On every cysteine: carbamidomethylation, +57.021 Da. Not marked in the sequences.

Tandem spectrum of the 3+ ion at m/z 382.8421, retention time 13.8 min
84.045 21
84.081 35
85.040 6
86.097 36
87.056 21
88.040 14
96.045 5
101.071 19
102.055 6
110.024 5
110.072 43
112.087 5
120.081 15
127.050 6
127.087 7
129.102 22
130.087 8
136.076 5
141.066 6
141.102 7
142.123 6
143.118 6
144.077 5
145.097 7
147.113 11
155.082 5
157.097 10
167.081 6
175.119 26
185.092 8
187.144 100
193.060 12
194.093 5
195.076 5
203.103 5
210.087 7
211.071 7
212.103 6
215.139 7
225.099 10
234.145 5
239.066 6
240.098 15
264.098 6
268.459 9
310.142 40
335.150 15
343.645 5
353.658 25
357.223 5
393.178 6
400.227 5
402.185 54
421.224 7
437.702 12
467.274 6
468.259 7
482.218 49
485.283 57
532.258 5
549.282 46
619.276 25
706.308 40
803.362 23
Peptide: NGTAPSHFCR
Conf.: 99%
Precursor mass error: +0.7 ppm
Share of listed intensity explained: 40%
Bonds covered: 7 of 9
Protein: Small ribosomal subunit protein eS19 (MEDL_41839, A0A8S3T4R2)
Measured neutral mass: 1145.504 Da
Residues the ladder does not order: N1-T3
Assigned peaks: 87.056 is a1 | 110.072 is H immonium | 112.087 is R-NH3 immonium | 120.081 is F immonium | 144.077 is a2 | 175.119 is y1 | 310.142 is y4^2 | 335.150 is y2 | 353.658 is y5^2 | 393.178 is y6-H2O^2 | 402.185 is y6^2 | 437.702 is y7^2 | 482.218 is y3 | 619.276 is y4 | 706.308 is y5 | 803.362 is y6

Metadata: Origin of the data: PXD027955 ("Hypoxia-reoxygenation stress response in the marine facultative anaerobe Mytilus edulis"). Sample origin: Mytilus edulis. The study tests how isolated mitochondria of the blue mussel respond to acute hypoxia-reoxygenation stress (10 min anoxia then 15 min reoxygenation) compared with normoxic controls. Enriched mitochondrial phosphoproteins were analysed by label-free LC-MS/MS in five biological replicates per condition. Recorded for this sample: material: digestive gland mitochondria; extract: phosphoprotein enrichment; treatment: normoxic control. Proteolysis: trypsin. MS used: Q Exactive.